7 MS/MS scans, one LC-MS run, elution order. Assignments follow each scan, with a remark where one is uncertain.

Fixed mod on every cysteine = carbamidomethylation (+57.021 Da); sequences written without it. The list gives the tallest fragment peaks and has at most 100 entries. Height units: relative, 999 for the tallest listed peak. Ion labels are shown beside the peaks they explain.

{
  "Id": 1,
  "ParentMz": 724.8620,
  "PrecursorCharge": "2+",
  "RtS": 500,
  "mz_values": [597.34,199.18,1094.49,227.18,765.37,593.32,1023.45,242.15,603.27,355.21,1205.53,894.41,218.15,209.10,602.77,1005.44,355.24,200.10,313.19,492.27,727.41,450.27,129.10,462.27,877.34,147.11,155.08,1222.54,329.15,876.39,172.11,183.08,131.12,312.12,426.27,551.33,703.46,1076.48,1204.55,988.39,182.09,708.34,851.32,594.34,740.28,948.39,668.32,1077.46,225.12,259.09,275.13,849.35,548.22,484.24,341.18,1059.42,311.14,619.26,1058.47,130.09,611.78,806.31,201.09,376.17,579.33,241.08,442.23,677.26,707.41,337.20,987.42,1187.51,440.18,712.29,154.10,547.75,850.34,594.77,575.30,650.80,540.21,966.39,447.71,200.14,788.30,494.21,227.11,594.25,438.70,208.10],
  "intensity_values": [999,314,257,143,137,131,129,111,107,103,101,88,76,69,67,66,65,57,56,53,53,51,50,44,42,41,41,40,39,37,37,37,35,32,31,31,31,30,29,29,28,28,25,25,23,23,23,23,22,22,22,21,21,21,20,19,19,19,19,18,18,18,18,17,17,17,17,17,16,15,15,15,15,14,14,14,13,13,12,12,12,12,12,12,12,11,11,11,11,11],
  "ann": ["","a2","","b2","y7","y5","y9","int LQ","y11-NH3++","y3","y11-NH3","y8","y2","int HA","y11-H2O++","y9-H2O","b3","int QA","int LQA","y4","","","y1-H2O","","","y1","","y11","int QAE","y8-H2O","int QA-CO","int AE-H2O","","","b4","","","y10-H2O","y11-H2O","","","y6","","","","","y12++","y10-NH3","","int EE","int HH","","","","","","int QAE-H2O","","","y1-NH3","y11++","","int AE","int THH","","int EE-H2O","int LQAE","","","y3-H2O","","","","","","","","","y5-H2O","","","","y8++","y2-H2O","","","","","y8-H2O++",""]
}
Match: ILQAEEGDTHHAK
Confidence: 99%
Monoisotopic mass: 1447.7056 Da

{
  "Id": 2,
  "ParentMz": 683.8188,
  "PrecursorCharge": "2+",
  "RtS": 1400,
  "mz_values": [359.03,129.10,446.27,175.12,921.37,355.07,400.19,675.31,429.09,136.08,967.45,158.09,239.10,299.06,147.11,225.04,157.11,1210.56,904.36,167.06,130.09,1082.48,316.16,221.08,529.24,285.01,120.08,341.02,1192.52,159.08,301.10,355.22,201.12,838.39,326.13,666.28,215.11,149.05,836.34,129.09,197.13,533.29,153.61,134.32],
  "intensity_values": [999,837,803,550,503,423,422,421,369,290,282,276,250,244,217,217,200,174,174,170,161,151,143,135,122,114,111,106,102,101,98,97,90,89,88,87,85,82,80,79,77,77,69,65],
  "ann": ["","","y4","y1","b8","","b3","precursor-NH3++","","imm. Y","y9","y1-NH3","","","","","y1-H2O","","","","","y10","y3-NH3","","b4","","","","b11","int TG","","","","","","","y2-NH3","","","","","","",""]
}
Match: RQDEYGGDITGR
Confidence: 90%
Monoisotopic mass: 1365.6273 Da

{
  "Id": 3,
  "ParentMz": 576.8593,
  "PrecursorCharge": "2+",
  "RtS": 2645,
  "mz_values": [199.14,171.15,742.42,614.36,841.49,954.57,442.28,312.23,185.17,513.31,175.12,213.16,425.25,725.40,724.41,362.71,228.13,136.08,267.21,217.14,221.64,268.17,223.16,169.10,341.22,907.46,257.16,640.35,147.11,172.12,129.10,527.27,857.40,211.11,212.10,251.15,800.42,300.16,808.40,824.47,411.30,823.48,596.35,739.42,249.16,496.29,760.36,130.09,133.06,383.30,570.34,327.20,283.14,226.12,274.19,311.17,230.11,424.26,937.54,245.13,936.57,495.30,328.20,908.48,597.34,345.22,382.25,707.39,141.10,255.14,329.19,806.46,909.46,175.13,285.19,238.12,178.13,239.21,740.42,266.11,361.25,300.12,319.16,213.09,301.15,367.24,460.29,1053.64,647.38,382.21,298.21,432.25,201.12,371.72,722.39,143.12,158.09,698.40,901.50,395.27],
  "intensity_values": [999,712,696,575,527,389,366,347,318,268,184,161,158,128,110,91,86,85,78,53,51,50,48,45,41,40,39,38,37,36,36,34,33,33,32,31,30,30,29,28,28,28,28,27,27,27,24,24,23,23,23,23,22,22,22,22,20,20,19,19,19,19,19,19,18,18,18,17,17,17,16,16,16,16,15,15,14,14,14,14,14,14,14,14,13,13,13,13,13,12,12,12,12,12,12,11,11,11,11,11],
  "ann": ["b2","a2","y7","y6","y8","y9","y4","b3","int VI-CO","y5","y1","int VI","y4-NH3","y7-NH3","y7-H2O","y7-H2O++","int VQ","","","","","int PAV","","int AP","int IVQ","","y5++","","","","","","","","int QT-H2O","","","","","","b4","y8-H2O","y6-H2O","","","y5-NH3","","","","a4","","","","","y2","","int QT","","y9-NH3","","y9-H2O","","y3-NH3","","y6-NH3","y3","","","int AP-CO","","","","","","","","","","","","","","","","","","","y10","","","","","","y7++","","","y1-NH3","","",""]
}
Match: VVIVQTAPAVR
Confidence: 99%
Monoisotopic mass: 1151.7026 Da

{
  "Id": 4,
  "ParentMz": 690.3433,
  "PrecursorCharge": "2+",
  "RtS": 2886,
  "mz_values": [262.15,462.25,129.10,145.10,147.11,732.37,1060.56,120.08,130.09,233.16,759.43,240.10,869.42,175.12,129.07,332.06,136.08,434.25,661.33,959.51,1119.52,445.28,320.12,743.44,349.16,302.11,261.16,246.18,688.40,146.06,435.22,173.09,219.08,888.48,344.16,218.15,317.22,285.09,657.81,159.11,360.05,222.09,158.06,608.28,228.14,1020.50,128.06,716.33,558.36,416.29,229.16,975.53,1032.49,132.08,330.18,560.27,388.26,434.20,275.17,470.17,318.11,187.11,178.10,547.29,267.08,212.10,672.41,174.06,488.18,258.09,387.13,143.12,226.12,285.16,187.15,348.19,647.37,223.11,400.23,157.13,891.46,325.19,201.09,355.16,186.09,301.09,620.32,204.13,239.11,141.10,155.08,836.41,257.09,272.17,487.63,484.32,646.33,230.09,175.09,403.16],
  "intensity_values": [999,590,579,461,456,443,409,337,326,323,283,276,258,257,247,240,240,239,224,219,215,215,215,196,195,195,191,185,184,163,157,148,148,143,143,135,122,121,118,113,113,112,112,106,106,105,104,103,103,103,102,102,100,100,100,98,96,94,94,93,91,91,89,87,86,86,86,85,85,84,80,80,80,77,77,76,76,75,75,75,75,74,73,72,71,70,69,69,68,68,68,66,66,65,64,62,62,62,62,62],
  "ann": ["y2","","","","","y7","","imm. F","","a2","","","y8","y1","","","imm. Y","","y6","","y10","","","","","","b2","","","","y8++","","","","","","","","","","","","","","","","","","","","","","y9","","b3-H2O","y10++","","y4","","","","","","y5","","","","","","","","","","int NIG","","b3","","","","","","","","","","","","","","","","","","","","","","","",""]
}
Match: LFSYHANIGDSR
Confidence: 90%
Monoisotopic mass: 1378.6630 Da

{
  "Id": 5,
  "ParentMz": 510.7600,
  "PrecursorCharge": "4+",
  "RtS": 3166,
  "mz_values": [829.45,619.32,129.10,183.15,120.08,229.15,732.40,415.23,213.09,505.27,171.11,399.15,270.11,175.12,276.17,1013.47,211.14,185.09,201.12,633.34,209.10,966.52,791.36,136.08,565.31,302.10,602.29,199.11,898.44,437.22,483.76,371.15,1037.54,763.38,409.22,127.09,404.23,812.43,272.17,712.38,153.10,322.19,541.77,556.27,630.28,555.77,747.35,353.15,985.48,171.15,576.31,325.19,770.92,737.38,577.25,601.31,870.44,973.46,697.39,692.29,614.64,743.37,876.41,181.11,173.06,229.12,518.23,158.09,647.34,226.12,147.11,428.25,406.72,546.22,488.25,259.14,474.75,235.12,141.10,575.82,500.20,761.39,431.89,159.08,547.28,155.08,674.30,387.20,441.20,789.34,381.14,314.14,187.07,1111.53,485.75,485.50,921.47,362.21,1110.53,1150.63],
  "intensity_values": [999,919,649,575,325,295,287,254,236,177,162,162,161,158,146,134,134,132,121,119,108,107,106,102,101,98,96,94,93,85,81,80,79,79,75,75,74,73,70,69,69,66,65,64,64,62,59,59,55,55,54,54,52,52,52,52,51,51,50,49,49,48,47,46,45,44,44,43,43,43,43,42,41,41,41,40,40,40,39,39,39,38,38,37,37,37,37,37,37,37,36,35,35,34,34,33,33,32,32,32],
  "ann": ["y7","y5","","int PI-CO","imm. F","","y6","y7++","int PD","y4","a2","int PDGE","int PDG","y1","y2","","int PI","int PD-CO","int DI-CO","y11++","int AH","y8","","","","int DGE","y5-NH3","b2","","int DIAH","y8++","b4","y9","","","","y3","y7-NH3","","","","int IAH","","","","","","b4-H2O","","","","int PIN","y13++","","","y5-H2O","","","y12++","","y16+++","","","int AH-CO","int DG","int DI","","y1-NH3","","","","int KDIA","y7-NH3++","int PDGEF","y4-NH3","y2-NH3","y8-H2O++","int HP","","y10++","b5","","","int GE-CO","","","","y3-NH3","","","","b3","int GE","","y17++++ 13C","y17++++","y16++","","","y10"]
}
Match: TPDGEFKDIAHPINTQTR
Confidence: 99%
Monoisotopic mass: 2039.0072 Da

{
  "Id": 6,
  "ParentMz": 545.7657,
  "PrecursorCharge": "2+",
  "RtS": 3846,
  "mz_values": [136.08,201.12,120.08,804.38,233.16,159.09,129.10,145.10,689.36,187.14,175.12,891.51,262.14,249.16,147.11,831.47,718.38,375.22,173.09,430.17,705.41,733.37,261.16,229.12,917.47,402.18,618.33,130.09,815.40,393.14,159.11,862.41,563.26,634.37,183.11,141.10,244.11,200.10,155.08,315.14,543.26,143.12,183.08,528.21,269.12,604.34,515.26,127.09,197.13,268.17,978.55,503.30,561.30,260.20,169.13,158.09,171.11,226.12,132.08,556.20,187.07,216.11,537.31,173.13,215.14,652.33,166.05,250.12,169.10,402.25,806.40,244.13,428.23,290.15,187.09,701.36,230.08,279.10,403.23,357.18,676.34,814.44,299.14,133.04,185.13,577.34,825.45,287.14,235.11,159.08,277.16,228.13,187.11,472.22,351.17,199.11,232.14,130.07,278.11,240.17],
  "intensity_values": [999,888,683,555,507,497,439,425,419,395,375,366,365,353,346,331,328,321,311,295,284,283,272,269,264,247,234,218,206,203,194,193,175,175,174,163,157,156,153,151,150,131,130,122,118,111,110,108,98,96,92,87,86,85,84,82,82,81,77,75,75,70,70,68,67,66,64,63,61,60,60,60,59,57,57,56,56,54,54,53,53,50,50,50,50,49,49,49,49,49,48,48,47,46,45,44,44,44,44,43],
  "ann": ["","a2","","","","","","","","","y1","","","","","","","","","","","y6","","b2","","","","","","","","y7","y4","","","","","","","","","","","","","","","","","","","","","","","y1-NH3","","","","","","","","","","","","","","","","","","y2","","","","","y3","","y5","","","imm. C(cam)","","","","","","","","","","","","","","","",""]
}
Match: DLEGICLDR
Confidence: 70%
Runners-up: DLEGICIDR, 20%
The I/L forms fit the peaks equally well.

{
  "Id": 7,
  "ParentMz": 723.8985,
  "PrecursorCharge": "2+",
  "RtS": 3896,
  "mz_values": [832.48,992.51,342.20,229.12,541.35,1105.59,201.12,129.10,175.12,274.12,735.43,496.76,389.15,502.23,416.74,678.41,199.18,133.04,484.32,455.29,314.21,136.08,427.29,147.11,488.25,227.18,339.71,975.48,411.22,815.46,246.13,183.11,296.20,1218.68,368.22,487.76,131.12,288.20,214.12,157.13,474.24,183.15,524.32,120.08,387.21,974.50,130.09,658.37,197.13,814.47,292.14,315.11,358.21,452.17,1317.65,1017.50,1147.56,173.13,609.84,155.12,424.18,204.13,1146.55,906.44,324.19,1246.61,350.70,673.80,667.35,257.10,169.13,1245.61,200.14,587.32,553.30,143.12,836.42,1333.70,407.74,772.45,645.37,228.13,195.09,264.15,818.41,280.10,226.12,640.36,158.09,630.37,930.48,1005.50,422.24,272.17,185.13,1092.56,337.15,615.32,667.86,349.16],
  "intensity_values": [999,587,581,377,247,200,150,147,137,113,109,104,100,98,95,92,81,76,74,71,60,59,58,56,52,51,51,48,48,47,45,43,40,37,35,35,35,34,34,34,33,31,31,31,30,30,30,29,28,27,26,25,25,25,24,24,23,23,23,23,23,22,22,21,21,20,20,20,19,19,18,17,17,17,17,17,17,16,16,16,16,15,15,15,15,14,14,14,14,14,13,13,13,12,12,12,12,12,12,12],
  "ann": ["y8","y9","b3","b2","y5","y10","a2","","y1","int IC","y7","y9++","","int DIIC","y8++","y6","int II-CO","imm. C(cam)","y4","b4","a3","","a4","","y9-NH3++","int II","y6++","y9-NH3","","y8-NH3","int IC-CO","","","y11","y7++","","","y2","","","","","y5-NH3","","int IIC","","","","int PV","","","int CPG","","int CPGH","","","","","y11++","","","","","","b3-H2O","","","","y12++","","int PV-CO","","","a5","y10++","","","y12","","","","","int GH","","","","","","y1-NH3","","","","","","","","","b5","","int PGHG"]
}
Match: IDIICPGHGPVLR
Confidence: 99%
Monoisotopic mass: 1445.7813 Da

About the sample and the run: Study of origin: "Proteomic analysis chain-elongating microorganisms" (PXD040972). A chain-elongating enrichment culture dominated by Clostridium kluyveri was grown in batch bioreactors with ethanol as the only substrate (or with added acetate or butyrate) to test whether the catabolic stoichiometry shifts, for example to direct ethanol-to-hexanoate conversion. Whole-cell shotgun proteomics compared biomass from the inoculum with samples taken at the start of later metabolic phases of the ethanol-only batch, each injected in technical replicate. Experimental condition: organism: Clostridium kluyveri-dominated enrichment culture; material: cell pellet; medium: mineral medium. Peptides were produced with trypsin as the protease. MS instrument: Q Exactive | fragmentation: HCD.